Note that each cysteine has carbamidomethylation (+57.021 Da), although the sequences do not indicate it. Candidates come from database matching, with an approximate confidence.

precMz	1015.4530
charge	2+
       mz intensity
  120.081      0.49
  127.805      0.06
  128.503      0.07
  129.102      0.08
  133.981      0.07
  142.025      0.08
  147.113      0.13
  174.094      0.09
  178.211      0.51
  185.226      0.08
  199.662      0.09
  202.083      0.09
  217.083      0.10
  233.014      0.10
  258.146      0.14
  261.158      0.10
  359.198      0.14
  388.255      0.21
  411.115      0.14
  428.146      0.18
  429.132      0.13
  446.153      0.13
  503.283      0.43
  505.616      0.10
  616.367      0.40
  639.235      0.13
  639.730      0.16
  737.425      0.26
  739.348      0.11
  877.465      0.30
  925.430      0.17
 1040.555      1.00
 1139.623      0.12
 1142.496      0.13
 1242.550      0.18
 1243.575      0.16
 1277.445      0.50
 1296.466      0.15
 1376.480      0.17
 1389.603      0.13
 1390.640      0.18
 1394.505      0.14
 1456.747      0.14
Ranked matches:
1. EDSNEDSNVYNFIDLQK | 99%
Mods: none; Molecular formula: C86H128N22O35; Precursor mass error: +0.1 ppm; Intensity explained: 45%; Bonds covered: 7 of 16; Protein's organism: Trichoplusia ni; Order not shown by the fragments: E1-N4, E5-N8, Y10-F12, L15-Q16
Peaks accounted for: imm. F (120.08), y1-H2O (129.10), y1 (147.11), internal SN (202.08), a2 (217.08), y2-NH3 (258.15), internal FI (261.16), y3 (388.26), b4-H2O (428.15), b4-NH3 (429.13), b4 (446.15), y4 (503.28), y5 (616.37), y8 (1040.56), y9 (1139.62)

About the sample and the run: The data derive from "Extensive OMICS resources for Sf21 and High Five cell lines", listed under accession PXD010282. The study covers Spodoptera frugiperda and Trichoplusia ni. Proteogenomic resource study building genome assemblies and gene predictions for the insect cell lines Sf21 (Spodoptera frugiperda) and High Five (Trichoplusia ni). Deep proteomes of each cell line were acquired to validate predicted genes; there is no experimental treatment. Conditions of this sample: strain: High Five; material: cells; extract: tryptic peptides, high pH reversed-phase prefractionated; method: MaxQuant Andromeda peak list, HCD FTMS. Proteins were subjected to digestion with trypsin. Fragments with a clear isotope pattern were recalculated as singly charged ions.